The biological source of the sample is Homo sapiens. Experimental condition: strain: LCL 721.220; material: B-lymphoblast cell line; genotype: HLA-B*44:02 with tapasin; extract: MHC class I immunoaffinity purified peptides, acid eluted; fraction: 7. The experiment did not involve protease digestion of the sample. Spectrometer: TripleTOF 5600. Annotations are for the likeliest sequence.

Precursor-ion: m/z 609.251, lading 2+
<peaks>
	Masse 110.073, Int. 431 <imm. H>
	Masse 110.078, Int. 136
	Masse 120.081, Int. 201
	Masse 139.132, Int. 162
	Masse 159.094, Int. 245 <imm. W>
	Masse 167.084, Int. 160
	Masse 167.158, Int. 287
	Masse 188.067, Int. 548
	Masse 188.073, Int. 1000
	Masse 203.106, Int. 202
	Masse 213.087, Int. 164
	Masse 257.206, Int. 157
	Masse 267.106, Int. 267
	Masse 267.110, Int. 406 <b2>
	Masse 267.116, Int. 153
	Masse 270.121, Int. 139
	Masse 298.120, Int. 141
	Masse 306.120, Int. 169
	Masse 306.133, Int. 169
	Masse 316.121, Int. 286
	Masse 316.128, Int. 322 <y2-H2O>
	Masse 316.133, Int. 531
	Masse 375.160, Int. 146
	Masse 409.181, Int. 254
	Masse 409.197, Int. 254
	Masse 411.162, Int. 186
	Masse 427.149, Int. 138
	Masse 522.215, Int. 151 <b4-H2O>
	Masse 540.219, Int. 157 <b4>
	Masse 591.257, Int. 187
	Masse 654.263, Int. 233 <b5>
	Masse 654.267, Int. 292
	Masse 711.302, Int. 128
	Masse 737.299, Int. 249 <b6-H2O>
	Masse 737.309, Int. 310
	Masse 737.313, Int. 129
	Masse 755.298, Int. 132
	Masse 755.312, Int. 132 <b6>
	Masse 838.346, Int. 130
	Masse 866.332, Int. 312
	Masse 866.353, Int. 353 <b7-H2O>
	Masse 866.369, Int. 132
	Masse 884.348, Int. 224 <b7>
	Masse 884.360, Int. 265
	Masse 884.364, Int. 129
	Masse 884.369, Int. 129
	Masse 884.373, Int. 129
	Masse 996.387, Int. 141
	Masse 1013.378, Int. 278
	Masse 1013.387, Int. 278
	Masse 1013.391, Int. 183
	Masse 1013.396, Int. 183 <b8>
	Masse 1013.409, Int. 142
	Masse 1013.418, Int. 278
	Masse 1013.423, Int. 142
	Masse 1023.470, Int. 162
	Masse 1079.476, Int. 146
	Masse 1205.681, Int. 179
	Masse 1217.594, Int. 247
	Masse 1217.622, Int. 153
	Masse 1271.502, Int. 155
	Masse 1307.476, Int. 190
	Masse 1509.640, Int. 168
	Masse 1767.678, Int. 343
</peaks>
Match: HESWNTEEW - 0.99
Calculated mass: 1216.4785 Da; Matched intensity: 21%; Bond coverage: 6 of 8; Protein match: Small ribosomal subunit protein mS35 (MRPS35, P82673); Position in protein: 231-239; Organism: Homo sapiens; Observed mass: 1216.487 Da; Residues the ladder does not order: H1-E2, S3-W4